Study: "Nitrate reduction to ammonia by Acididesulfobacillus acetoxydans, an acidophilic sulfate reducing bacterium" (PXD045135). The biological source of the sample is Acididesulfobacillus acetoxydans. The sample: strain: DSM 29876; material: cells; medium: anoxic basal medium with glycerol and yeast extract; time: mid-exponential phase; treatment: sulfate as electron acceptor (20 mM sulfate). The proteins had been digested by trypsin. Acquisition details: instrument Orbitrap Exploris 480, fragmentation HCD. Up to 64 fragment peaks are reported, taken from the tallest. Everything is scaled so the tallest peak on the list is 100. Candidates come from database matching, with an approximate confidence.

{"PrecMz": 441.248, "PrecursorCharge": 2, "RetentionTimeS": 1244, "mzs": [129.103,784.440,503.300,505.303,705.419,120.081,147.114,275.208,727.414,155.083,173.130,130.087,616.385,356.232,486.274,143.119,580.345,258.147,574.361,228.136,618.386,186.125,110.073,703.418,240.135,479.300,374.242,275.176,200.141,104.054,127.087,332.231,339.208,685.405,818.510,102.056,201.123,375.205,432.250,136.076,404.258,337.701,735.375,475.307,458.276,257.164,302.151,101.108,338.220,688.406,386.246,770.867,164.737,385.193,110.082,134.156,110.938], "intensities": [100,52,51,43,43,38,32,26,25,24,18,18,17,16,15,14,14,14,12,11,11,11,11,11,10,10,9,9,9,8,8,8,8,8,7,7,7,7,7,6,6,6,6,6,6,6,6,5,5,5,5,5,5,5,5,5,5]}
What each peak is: [(101.108, "immonium K"), (120.081, "immonium F"), (127.087, "a2"), (129.103, "y1-H2O"), (130.087, "y1-NH3"), (147.114, "y1"), (155.083, "b2"), (275.208, "y2"), (302.151, "b3"), (332.231, "y3"), (385.193, "b4-H2O"), (432.250, "p-H2O++"), (479.300, "y4"), (580.345, "y5"), (727.414, "y6"), (735.375, "b7"), (784.440, "y7")]
Putative peptide: PGFTFGKK
How sure: 99%
Mods: none | Formula: C43H64N10O10 | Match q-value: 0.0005 | Source protein: Acyl-CoA dehydrogenase (DEACI_1119, A0A8S0XAY4) | Measured neutral mass: 880.481 Da | Peptide ends: one end was not made by the enzyme